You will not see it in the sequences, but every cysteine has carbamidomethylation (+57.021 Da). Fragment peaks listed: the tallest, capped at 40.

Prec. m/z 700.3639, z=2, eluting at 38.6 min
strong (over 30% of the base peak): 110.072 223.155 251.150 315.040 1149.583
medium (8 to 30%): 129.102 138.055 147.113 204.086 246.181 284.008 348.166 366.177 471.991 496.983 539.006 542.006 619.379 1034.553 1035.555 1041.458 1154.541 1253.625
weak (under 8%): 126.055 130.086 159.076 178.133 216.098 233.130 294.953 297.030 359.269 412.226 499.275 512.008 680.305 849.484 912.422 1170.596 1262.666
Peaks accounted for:
mz,ion
147.113,y1 +K
246.181,y2 +V
359.269,y3 +L
619.379,y5 +PY
849.484,y7 +ET
1034.553,y9 +GQ
1149.583,y10 +D
1262.666,y11 +L
251.150,b2 +HL
366.177,b3 +D
680.305,b6 +GQE
1041.458,b9 +TPY
1154.541,b10 +L
1253.625,b11 +V
129.102,y1-H2O
130.086,y1-NH3
348.166,b3-H2O
223.155,a2
110.072,imm H
1035.555,y9 M+1
Match: HLDGQETPYLVK
Confidence: 0.99
Modifications: none
Precursor error: -0.8 ppm
Explained intensity: 62%
Observed mass: 1398.713 Da
Stretches of unproven order: G4-Q5, P8-Y9

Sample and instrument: The sample was taken from Homo sapiens. The fragmentation method was HCD.